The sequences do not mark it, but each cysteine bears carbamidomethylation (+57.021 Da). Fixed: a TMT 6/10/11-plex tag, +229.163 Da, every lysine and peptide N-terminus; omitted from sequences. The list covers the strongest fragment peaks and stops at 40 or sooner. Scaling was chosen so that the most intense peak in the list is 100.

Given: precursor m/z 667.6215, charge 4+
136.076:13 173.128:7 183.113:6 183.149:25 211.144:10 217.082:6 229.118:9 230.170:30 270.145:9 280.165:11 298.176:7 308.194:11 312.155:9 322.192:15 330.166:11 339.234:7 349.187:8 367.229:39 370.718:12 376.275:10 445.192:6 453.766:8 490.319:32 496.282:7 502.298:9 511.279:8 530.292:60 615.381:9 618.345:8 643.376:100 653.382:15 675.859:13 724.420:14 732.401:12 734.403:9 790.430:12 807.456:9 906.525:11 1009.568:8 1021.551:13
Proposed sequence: HYLPLSSILDTLDVM[Oxidation]AYNK
Confidence: 0.90
Modifications: oxidation on M15
Monoisotopic mass: 2666.4395 Da
Matched intensity: 81%
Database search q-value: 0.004
Source protein: Beta-hexosaminidase subunit alpha (HEXA, P06865)
Residues: 179-197
Measured neutral mass: 2666.457 Da
Order not fixed by the main ion series: L5-M15
Fragment annotation:
* 136.076 = immonium Y
* 183.149 = internal LP-CO
* 211.144 = internal LP
* 217.082 = internal DT
* 229.118 = internal LD
* 230.170 = intact tag
* 280.165 = internal PLS-H2O
* 298.176 = internal PLS
* 312.155 = internal LDT-H2O
* 322.192 = b3 2+
* 330.166 = internal LDT
* 339.234 = a1
* 367.229 = b1
* 370.718 = b4 2+
* 376.275 = y1
* 445.192 = internal DTLD
* 490.319 = y2
* 502.298 = a2
* 530.292 = b2
* 615.381 = a3
* 643.376 = b3
* 653.382 = y3
* 724.420 = y4
* 807.456 = y5-CH4SO
* 906.525 = y6-CH4SO
* 1009.568 = b7-H2O
* 1021.551 = y7-CH4SO

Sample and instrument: Organism(s): Homo sapiens. Experimental condition: material: lung tissue; clinical group: never-smoker lung adenocarcinoma without EGFR or ALK alteration; extract: tryptic peptides, high-pH reversed-phase fraction, global proteome; fraction: 24. Digestion protease: trypsin. MS/MS on Q Exactive, fragmentation by HCD.